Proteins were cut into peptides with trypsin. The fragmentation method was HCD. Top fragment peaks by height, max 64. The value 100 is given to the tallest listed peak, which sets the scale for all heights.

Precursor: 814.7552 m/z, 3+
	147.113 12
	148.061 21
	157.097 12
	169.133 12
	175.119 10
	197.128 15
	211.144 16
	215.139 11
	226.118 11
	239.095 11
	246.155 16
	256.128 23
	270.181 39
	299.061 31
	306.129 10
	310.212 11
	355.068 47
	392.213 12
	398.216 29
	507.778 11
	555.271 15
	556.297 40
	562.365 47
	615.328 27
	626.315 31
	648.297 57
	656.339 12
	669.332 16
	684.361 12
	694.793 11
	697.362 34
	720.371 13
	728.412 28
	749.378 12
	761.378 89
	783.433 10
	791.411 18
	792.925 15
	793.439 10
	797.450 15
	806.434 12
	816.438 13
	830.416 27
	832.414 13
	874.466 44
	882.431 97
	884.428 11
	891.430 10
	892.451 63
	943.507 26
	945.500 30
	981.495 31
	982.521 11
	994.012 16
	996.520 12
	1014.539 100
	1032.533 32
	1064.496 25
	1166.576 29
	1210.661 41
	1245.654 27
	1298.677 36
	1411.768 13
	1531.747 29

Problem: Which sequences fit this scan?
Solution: SPASIEVVKPMEAASAILSQ[+0.9840]ADAR (confident)

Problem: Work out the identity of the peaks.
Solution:
157.097 a2
175.119 y1
246.155 y2
256.128 b3
626.315 b12-NH3²⁺
648.297 y6
684.361 b7
697.362 b14-NH3²⁺
749.378 b15²⁺
761.378 y7
783.433 b8
830.416 y16²⁺
874.466 y8
945.500 y9
994.012 y19²⁺
1014.539 y10-H2O
1032.533 y10
1531.747 y15

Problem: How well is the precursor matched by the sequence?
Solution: Referenced to the computed m/z of 814.7563, the error is -1.4 ppm.